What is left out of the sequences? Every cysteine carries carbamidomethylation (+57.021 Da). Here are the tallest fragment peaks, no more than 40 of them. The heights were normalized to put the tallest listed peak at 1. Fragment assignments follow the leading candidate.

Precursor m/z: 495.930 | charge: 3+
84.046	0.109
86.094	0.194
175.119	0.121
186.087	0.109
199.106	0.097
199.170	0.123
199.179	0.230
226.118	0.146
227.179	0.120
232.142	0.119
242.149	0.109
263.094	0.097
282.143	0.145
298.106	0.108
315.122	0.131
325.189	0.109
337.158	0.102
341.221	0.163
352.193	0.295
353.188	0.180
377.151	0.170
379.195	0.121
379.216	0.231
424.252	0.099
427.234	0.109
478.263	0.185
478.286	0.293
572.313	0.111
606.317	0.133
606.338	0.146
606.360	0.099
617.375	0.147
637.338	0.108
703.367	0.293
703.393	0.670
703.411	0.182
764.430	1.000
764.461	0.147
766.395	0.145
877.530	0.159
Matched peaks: 175.119: y1+ +R, 232.142: y2+ +G, 379.216: y3+ +F, 478.286: y4+ +V, 606.338: y5+ +Q, 703.393: y6+ +P, 352.193: y6++, 282.143: b3-NH3+, 353.188: b4-NH3+, 637.338: b7-NH3+, 242.149: internal VAA, 325.189: internal PQV, 341.221: internal VAAV, 84.046: immonium E-H2O
Peptide matches:
1. QVAAVGQEPQVFGR - 90%
Modifications: none | Calculated mass: 1484.7736 Da | Intensity explained: 38% | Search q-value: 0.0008 | Protein match: Antigen peptide transporter 1 (TAP1, Q03518) | Location: 580-593 | Observed mass: 1484.768 Da

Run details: Organism of origin: Homo sapiens. Digested with trypsin. Source instrument: TripleTOF 5600.